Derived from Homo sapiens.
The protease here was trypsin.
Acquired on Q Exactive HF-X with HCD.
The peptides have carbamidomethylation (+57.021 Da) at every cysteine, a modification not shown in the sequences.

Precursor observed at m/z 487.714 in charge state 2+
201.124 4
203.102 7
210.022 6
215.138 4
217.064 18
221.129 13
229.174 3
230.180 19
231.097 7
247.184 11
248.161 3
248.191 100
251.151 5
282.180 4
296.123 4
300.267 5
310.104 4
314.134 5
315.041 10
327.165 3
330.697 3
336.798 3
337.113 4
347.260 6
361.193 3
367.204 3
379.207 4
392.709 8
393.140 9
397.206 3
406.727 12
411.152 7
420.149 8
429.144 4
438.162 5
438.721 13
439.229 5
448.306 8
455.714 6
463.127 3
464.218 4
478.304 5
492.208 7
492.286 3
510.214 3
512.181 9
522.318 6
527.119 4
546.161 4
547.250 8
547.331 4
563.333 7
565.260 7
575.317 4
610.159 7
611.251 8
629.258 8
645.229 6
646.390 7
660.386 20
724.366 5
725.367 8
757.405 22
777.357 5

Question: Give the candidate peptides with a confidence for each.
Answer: M[+15.9949]S[+79.9663]PDTVPK[+4.0251] - 0.99

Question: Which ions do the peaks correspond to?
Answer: b2-H3PO4 217.064 | y2-H2O 230.180 | y2 248.191 | internal PDT-H2O 296.123 | internal PDT 314.134 | b2 315.041 | y6^2+ 330.697 | y3 347.260 | b4-H3PO4 429.144 | precursor-H3PO4^2+ 438.721 | y4 448.306 | precursor-CH4SO^2+ 455.714 | b4 527.119 | y5 563.333 | b5-H2O 610.159 | b6-H3PO4 629.258 | y6 660.386

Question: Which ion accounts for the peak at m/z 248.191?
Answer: The peak at m/z 248.191 is y2: the last 2 residues (PK), charge 1+.

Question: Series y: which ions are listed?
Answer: y2, y3, y4, y5 and y6.

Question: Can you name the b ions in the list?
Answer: b2 and b4.

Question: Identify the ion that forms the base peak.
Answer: mz=248.191; ion=y2; description=the last 2 residues (PK), charge 1+